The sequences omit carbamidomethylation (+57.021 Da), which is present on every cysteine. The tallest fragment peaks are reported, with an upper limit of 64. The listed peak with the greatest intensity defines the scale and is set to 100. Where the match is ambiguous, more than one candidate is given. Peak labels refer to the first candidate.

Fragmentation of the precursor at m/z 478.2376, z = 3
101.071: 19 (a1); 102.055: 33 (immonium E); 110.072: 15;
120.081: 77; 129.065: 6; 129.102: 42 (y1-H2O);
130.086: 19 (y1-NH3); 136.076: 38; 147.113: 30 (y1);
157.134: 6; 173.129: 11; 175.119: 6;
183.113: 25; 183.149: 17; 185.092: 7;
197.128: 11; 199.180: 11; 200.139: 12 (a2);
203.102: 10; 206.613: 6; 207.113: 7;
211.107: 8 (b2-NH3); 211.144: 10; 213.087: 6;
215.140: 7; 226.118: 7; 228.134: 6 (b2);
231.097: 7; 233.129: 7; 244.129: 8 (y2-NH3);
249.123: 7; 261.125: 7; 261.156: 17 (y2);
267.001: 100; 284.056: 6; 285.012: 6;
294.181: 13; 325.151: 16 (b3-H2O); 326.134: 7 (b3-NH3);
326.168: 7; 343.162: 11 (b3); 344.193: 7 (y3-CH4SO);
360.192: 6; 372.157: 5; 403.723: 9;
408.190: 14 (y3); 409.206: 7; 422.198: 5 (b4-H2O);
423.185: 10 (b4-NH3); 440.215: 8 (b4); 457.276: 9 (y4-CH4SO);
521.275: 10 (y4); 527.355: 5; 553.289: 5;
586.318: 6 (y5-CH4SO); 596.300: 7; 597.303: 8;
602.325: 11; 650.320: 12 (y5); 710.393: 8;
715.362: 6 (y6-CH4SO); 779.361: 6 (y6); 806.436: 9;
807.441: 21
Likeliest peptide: QVDPLTEELM[Oxidation]NK (confidence 99%)
Modifications: oxidation on M10
Share of listed intensity explained: 37%
Bond coverage: 9 of 11
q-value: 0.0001
Order not shown by the fragments: Q1-V2, L5-T6

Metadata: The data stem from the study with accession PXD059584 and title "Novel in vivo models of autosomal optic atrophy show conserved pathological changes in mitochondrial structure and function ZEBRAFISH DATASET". Species sampled: Danio rerio. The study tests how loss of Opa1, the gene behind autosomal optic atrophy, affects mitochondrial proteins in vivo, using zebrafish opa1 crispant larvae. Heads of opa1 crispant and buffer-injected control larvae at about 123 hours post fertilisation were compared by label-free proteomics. Recorded for this sample: material: larval heads. The digesting enzyme was trypsin. Instrument | Q Exactive. Fragments with a clear isotope pattern were recalculated as singly charged ions.